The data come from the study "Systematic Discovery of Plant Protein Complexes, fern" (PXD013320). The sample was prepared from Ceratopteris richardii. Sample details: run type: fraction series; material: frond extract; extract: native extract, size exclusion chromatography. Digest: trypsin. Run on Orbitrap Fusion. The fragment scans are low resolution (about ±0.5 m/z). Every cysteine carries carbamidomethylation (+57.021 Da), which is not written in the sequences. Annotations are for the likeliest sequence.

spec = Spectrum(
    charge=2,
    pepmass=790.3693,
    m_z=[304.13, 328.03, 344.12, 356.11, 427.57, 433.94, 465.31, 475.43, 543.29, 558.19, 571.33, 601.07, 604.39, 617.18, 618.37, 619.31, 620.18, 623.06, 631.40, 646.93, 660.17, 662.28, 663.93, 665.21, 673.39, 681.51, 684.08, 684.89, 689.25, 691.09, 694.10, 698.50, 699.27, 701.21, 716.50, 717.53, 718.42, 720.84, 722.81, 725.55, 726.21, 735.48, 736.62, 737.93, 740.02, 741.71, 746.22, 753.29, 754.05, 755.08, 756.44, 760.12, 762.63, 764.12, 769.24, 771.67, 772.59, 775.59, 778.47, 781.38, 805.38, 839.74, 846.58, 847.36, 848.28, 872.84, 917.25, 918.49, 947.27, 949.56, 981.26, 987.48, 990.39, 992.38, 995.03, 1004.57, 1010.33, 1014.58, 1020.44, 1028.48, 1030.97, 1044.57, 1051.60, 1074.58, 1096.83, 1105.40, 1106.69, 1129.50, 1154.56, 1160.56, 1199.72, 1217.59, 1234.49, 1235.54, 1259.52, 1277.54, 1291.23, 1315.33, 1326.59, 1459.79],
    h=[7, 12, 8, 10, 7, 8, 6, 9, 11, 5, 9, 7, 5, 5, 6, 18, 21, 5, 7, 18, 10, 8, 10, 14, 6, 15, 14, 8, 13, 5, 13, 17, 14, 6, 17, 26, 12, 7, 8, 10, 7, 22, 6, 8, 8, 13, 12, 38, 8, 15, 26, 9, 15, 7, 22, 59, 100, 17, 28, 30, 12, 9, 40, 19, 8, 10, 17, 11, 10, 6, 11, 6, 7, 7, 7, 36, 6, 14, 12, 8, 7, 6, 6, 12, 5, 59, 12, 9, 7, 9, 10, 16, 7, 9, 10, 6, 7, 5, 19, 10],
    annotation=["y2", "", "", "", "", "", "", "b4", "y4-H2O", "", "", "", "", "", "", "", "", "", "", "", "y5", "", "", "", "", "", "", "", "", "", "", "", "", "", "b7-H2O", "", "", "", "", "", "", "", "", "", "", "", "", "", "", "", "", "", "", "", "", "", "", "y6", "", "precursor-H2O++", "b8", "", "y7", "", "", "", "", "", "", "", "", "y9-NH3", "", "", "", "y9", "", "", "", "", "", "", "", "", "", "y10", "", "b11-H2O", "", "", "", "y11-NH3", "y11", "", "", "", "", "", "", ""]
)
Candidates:
#1 MTLETSAADVQEER (confidence 99%)
Modifications: none
Monoisotopic mass: 1578.7196 Da
Precursor mass error: +2.8 ppm
Source protein: MBD domain-containing protein (KP509_14G023800, A0A8T2T6B2)
Location: 348-361
Order taken from the database: M1-L3, S6-A7, V10-E12, E13-R14